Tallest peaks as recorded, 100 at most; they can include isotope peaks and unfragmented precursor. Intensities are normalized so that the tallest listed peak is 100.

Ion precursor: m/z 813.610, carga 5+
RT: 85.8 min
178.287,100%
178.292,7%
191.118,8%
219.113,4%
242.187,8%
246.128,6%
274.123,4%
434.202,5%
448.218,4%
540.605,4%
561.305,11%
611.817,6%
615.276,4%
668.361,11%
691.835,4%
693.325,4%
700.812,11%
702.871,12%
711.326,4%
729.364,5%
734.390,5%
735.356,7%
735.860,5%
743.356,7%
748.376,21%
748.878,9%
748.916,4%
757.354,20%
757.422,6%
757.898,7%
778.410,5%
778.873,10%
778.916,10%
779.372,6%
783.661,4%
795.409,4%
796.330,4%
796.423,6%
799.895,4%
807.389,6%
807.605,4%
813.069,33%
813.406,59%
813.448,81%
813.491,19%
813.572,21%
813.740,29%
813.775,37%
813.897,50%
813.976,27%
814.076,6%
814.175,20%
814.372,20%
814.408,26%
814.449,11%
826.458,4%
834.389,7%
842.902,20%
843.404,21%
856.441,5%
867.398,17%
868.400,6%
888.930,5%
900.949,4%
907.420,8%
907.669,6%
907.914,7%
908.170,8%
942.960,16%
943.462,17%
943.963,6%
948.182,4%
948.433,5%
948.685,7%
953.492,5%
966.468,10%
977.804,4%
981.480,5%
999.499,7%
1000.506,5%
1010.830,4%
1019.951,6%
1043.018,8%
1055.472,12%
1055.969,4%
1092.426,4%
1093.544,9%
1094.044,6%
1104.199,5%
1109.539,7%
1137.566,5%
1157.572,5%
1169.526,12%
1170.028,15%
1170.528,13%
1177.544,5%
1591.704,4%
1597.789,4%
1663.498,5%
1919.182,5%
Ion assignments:
ion	m/z
y7	867.398
y7^2	434.202
y8	966.468
y12^2	735.356
y13^2	778.873
y14^2	842.902
y16^2	942.960
y17^2	999.499
y18^2	1043.018
y19^2	1093.544
y19^3	729.364
y20^2	1157.572
b2	219.113
b5	448.218
b6	561.305
b8	757.422
y14-NH3^2	834.389
a2	191.118
y12^2 M+1	735.860
y13^2 M+1	779.372
y14^2 M+1	843.404
y7 M+1	868.400
y16^2 M+1	943.462
y16^2 M+2	943.963
y19^2 M+1	1094.044
Best candidate: AFATGLPVFMVNTNTWQTSLSLQSFNLEVPVDDHER
Conf.: strong
Not ruled out: none close
Formula: C182H275N47O57S | Calculated monoisotopic mass: 4062.9786 Da | Matched intensity: 19% | Measured neutral mass: 4063.014 Da

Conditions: Source organism: Escherichia coli. Conditions of this sample: fraction: peptide SEC fraction 5. The digesting enzyme was trypsin. Instrument: Orbitrap Fusion Lumos; fragmentation: HCD.